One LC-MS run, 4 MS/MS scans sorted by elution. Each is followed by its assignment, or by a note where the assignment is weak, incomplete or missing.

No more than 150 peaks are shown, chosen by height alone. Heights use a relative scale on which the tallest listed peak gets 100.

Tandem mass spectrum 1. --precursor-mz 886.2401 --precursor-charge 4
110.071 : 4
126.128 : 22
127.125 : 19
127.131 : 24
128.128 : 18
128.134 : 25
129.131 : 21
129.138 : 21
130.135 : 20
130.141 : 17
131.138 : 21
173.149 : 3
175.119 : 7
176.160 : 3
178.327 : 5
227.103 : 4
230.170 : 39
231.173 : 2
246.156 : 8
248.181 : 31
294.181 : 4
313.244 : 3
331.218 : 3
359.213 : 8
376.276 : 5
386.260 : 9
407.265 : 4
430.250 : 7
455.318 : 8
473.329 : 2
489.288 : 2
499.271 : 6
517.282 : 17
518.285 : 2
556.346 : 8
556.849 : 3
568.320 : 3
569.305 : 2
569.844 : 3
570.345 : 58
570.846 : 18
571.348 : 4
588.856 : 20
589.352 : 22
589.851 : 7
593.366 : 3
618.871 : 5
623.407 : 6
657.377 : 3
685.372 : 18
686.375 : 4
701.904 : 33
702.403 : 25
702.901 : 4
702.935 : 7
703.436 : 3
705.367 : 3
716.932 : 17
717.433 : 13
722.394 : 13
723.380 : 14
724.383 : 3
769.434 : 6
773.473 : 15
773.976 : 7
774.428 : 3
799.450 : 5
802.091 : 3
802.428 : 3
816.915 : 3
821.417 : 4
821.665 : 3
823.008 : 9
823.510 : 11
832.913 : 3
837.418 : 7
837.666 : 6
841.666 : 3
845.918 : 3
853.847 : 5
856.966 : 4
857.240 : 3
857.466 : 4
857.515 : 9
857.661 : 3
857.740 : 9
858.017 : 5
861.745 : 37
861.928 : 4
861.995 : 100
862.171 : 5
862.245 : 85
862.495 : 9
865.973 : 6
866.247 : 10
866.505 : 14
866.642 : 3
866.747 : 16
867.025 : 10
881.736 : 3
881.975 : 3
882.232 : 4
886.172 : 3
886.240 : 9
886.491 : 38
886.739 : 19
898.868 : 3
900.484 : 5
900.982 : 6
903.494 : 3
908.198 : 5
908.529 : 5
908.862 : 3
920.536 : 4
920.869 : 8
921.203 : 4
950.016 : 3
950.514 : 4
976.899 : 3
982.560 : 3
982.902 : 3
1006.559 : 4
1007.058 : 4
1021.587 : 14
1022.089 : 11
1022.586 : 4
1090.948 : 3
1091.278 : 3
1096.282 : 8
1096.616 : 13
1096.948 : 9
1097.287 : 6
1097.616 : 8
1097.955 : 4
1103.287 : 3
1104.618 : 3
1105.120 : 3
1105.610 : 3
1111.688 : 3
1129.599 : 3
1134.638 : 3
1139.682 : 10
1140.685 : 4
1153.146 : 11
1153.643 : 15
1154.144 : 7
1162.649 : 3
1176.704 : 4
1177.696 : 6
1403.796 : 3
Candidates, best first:
1. (tmt)-EASPAPK(tmt)PPVLVSPSGS(ph)PQ(deam)PK(tmt)PGPPQAR | 0.65
2. (tmt)-EASPAPK(tmt)PPVLVSPSGS(ph)PQPK(tmt)PGPPQ(deam)AR | 0.20
Protein's organism: Mus musculus
Peak identities (best match): 862.00 is p-98(4+) M+1, 862.25 is p-98(4+) M+2, 570.35 is b7(2+), 230.17 is whole tag, 861.75 is p-98(4+), 701.90 is y11(2+), 128.13 is tag reporter, 702.40 is y11(2+) M+1, 127.13 is tag reporter, 126.13 is tag reporter, 131.14 is tag reporter, 129.14 is tag reporter, 129.13 is tag reporter, 130.14 is tag reporter, 588.86 is y9(2+), 127.13 is tag reporter, 128.13 is tag reporter, 685.37 is b5, 570.85 is b7(2+) M+1, 130.14 is tag reporter, 517.28 is b3, 716.93 is b10(2+), 773.47 is b11(2+), 1153.64 is y21-98(2+) M+1, 1021.59 is b17-98(2+), 722.39 is y7, 717.43 is b10(2+) M+1, 1022.09 is b17-98(2+) M+1, 1153.15 is y21-98(2+), 823.51 is b12(2+) M+1, 1139.68 is b7, 823.01 is b12(2+), 857.52 is b13-18(2+), 862.50 is p-98(4+) M+3, 886.24 is p(4+), 246.16 is y2, 359.21 is b1, 430.25 is b2, 773.98 is b11(2+) M+1, 175.12 is y1, 1154.14 is y21-98(2+) M+2, 900.98 is y16-98(2+) M+1, 499.27 is b3-18, 623.41 is internal PAPK(tmt), 618.87 is b8(2+), 858.02 is b13-18(2+) M+1, 900.48 is y16-98(2+), 407.27 is internal PPVL, 856.97 is y15-98(2+), 857.47 is y15-98(2+) M+1, 1006.56 is y18-98(2+), 1022.59 is b17-98(2+) M+2, 702.90 is y11(2+) M+2, 686.38 is b5 M+1, 1007.06 is y18-98(2+) M+1, 1140.69 is b7 M+1, 882.23 is p-17(4+) M+1, 294.18 is internal PPV, 1176.70 is y9, 571.35 is b7(2+) M+2, 950.51 is y17-98(2+) M+1, 657.38 is a5, 1104.62 is y20-98(2+), 1111.69 is a7, 593.37 is internal PPVLVS, 331.22 is a1, 568.32 is y5, 705.37 is y7-17, 1134.64 is b19-98(2+), 950.02 is y17-98(2+), 1105.12 is y20-98(2+) M+1, 881.98 is p-17(4+), 881.74 is p-18(4+), 231.17 is whole tag M+1, 489.29 is a3, 518.29 is b3 M+1

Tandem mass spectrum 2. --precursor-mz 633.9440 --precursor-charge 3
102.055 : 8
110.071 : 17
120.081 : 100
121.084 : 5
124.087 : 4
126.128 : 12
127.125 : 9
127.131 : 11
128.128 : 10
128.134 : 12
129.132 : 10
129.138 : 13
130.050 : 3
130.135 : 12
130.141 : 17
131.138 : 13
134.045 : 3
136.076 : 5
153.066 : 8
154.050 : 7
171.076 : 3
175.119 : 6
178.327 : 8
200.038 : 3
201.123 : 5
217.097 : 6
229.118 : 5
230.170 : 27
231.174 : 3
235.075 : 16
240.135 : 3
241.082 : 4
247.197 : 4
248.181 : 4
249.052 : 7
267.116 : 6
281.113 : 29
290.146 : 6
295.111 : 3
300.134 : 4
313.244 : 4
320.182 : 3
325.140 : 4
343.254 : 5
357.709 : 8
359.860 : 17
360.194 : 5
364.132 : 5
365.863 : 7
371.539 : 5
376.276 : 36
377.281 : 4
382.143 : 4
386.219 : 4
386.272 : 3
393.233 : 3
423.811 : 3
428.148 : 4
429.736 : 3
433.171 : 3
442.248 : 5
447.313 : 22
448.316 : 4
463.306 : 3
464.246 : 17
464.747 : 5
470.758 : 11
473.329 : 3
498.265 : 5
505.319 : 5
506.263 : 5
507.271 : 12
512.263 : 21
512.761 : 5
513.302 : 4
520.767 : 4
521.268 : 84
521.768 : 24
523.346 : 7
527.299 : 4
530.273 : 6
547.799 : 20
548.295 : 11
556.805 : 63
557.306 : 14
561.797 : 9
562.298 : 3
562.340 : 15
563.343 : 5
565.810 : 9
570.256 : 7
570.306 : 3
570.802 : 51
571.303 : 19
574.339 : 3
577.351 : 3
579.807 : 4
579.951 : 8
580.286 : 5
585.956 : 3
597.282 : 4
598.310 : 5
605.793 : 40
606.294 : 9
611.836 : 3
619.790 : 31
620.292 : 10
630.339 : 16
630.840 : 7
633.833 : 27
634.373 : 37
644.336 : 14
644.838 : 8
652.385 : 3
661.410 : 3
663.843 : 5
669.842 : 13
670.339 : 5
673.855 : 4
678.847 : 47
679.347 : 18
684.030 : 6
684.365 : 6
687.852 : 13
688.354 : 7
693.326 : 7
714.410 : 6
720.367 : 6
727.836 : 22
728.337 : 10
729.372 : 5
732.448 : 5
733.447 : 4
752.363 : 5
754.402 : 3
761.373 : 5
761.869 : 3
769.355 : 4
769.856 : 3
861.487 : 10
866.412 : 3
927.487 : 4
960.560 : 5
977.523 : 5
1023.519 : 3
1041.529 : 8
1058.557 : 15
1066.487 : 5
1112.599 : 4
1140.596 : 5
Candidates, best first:
1. (tmt)-RAGAEGSS(ph)NVFSM(ox)FD | 0.80
2. (tmt)-RAGAEGS(ph)SNVFSM(ox)FD | 0.20
Protein's organism: Mus musculus
Peak identities (best match): 120.08 is immonium F, 521.27 is b9-98(2+), 570.80 is b10-98(2+), 619.79 is b10(2+), 281.11 is y2, 230.17 is whole tag, 521.77 is b9-98(2+) M+1, 727.84 is b12-18(2+), 571.30 is b10-98(2+) M+1, 464.25 is b8-98(2+), 130.14 is tag reporter, 644.34 is b11-98(2+), 129.14 is tag reporter, 131.14 is tag reporter, 687.85 is b12-98(2+), 128.13 is tag reporter, 126.13 is tag reporter, 130.14 is tag reporter, 127.13 is tag reporter, 129.13 is tag reporter, 128.13 is tag reporter, 728.34 is b12-18(2+) M+1, 620.29 is b10(2+) M+1, 127.13 is tag reporter, 102.06 is immonium E, 1041.53 is b9-98, 357.71 is b5(2+), 644.84 is b11-98(2+) M+1, 688.35 is b12-98(2+) M+1, 570.26 is b9(2+), 693.33 is b11(2+), 714.41 is b5, 761.37 is b13-98(2+), 464.75 is b8-98(2+) M+1, 1140.60 is b10-98, 121.08 is immonium F M+1, 364.13 is internal FSM(ox)-18, 382.14 is internal FSM(ox), 386.22 is b6(2+), 428.15 is y3, 927.49 is b8-98, 231.17 is whole tag M+1, 429.74 is b7(2+), 134.05 is y1, 754.40 is b6-17, 386.27 is b1, 761.87 is b13-98(2+) M+1

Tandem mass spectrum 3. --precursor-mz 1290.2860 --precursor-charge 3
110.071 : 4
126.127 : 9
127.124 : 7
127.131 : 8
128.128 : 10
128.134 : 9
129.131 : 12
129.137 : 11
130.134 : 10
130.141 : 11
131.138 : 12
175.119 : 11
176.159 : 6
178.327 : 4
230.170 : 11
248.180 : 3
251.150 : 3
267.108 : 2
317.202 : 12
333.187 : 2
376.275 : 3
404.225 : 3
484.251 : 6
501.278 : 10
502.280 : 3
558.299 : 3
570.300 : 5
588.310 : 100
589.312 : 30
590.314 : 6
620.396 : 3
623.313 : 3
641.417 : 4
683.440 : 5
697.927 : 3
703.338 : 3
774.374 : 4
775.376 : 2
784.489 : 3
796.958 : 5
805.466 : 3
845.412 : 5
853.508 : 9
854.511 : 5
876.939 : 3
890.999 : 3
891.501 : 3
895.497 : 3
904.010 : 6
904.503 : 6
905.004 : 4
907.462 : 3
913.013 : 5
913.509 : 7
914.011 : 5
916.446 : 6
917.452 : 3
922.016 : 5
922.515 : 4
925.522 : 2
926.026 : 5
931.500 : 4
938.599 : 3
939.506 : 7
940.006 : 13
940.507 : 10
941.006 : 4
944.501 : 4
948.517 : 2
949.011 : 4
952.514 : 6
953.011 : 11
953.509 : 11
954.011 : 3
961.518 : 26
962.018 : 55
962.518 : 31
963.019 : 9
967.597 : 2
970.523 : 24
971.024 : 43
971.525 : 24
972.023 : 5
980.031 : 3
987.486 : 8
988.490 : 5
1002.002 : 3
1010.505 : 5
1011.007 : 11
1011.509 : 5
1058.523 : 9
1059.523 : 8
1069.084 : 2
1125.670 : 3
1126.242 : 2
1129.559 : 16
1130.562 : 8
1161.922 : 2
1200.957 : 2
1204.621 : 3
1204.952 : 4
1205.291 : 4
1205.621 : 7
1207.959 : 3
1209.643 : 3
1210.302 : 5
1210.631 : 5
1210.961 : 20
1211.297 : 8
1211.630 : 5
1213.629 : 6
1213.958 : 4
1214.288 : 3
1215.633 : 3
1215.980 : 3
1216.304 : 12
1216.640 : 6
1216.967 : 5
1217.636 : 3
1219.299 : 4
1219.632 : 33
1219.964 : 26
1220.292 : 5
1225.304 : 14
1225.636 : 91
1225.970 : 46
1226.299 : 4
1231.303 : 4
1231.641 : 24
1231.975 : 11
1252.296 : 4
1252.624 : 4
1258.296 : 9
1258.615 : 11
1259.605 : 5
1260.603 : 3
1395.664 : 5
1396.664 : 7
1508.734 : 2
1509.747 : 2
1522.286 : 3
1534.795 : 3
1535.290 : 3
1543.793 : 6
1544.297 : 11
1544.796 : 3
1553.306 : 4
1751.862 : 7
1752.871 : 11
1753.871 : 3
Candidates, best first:
1. (tmt)-SPLRTS(ph)LAS(ph)LRSEQSN(deam)GSVLHEAAAAAADSPAGTR | 0.45
2. (tmt)-SPLRTS(ph)LASLRSEQSNGS(ph)VLHEAAAAAADSPAGTR as its M+1 isotope | 0.15
3. (tmt)-SPLRTS(ph)LASLRSEQS(ph)NGSVLHEAAAAAADSPAGTR as its M+1 isotope | 0.10
4. (tmt)-SPLRTSLAS(ph)LRSEQSNGS(ph)VLHEAAAAAADSPAGTR as its M+1 isotope | 0.05
Peak identities (best match): 588.31 is y6, 589.31 is y6 M+1, 1129.56 is y13, 317.20 is b1, 129.13 is tag reporter, 131.14 is tag reporter, 175.12 is y1, 1752.87 is y19 M+1, 230.17 is whole tag, 130.14 is tag reporter, 129.14 is tag reporter, 1011.01 is b16-98(2+) M+1, 501.28 is y5, 130.13 is tag reporter, 128.13 is tag reporter, 853.51 is b6-98, 128.13 is tag reporter, 126.13 is tag reporter, 1058.52 is y12, 987.49 is y11, 127.13 is tag reporter, 1059.52 is y12 M+1, 1130.56 is y13 M+1, 127.12 is tag reporter, 1751.86 is y19, 1396.66 is y15 M+1, 484.25 is y5-17, 916.45 is y10, 590.31 is y6 M+2, 1010.51 is b16-98(2+), 845.41 is y9, 1011.51 is b16-98(2+) M+2, 988.49 is y11 M+1, 683.44 is b4, 854.51 is b6-98 M+1, 1395.66 is y15, 570.30 is y6-18, 110.07 is immonium H, 774.37 is y8, 1753.87 is y19 M+2, 917.45 is y10 M+1, 703.34 is y7, 784.49 is b5, 404.23 is y4, 502.28 is y5 M+1, 1204.62 is b9-98, 1508.73 is y16, 333.19 is y3, 775.38 is y8 M+1, 1509.75 is y16 M+1

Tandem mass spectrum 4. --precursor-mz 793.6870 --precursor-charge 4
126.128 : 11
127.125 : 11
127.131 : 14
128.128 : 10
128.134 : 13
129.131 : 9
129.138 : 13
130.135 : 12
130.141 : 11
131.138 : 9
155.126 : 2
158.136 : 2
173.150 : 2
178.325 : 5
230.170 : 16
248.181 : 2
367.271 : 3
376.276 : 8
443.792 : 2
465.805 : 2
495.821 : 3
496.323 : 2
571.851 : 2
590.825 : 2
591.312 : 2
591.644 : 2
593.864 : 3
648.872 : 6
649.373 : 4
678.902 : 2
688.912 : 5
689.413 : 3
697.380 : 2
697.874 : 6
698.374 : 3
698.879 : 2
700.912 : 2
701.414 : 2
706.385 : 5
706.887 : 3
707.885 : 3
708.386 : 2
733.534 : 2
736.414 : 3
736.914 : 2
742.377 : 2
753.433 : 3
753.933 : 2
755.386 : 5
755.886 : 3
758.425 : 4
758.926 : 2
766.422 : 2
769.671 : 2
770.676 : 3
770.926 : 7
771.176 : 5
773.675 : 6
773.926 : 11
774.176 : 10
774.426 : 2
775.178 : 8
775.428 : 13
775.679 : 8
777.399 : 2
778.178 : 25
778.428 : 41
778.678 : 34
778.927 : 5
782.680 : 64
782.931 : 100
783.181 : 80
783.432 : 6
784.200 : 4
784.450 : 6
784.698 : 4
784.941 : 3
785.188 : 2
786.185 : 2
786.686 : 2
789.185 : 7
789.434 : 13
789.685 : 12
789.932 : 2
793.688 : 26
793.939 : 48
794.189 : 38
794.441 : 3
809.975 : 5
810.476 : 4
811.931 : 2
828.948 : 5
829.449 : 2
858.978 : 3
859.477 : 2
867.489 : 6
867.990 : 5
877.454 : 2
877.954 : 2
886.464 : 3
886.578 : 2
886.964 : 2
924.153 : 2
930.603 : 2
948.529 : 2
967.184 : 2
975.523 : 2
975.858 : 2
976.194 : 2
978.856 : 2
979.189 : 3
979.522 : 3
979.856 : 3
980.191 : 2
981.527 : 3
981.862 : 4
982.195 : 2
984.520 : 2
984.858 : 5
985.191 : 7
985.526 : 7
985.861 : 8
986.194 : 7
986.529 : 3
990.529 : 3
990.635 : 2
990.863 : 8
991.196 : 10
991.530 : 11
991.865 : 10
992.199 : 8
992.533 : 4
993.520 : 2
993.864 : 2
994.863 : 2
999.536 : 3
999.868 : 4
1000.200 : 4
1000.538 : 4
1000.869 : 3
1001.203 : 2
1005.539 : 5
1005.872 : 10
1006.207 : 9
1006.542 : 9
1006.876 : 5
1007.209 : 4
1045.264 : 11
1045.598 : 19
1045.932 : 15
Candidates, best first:
1. (tmt)-TK(tmt)LEQQVDDLEGSLEQEK(tmt)K(tmt) with a calcium ion in place of two protons (+37.947 Da); the site is not settled | 0.40
Peak identities: 793.94 is p(4+) M+1, 794.19 is p(4+) M+2, 793.69 is p(4+), 230.17 is whole tag, 127.13 is tag reporter, 128.13 is tag reporter, 129.14 is tag reporter, 789.43 is p-17(4+), 789.69 is p-17(4+) M+1, 130.14 is tag reporter, 127.13 is tag reporter, 126.13 is tag reporter, 130.14 is tag reporter, 128.13 is tag reporter, 131.14 is tag reporter, 129.13 is tag reporter, 376.28 is y1, 789.19 is p-18(4+), 688.91 is y8(2+), 809.98 is y10(2+), 810.48 is y10(2+) M+1, 495.82 is y4(2+), 689.41 is y8(2+) M+1, 367.27 is y2(2+), 593.86 is b6(2+), 886.46 is y11(2+), 753.43 is y9(2+), 794.44 is p(4+) M+3, 886.96 is y11(2+) M+1, 733.53 is y2, 700.91 is b8(2+), 877.95 is y11-17(2+), 465.81 is b4(2+), 789.93 is p-17(4+) M+2, 753.93 is y9(2+) M+1, 591.64 is y11(3+) M+1, 777.40 is b9(2+), 496.32 is y4(2+) M+1, 990.64 is y4, 877.45 is y11-18(2+), 930.60 is b4, 701.41 is b8(2+) M+1, 591.31 is y11(3+)

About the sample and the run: The biological material was derived from Mus musculus. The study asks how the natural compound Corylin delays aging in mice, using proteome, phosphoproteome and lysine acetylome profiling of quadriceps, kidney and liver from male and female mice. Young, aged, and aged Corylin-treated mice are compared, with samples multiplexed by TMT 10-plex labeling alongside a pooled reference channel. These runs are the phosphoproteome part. The sample: strain: C57BL/6J; material: quadriceps muscle; extract: TiO2 phosphopeptide enrichment (acetyl-lysine flow-through); sex: male; mixed groups: young, aged, aged + Corylin, pooled reference. Digestion protease: trypsin. For these measurements the instrument was Orbitrap Fusion Lumos.